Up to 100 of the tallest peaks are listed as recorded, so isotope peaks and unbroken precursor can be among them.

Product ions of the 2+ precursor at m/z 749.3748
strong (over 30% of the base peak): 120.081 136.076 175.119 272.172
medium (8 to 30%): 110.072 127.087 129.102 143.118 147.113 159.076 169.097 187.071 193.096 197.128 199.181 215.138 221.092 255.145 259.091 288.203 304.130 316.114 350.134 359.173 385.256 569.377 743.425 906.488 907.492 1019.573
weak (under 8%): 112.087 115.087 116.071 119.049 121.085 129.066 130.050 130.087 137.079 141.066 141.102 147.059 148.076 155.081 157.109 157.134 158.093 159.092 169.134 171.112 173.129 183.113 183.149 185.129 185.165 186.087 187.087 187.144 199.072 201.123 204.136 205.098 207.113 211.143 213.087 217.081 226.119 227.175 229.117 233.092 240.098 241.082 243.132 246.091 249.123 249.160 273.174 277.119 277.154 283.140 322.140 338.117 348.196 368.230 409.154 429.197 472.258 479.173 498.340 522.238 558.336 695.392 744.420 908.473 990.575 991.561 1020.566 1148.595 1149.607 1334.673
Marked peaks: 136.076 -> imm. Y; 175.119 -> y1; 272.172 -> y2; 906.488 -> y7; 221.092 -> b2; 743.425 -> y6; 316.114 -> GEE internal; 907.492 -> y7 13C; 255.145 -> y2-17; 1019.573 -> y8; 350.134 -> b3; 193.096 -> a2; 385.256 -> y3; 359.173 -> C(pam)AI internal; 569.377 -> y5; 409.154 -> YC(pam)A internal; 137.079 -> imm. Y 13C; 479.173 -> b4; 158.093 -> y1-17; 498.340 -> y4; 112.087 -> imm. R-17; 322.140 -> a3; 157.109 -> y1-18; 368.230 -> y3-17; 273.174 -> y2 13C; 1334.673 -> y11; 472.258 -> C(pam)AII internal; 522.238 -> IYC(pam)A internal; 429.197 -> GEEI internal
Possible identities:
1. YGEEIYC(pam)AIIPR (0.90)
Modified residues: propionamide on C7
Calculated monoisotopic mass: 1496.7334 Da
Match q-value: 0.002
Order not fixed by the main ion series: none

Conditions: Proteins were subjected to digestion with trypsin. Fragmented using HCD.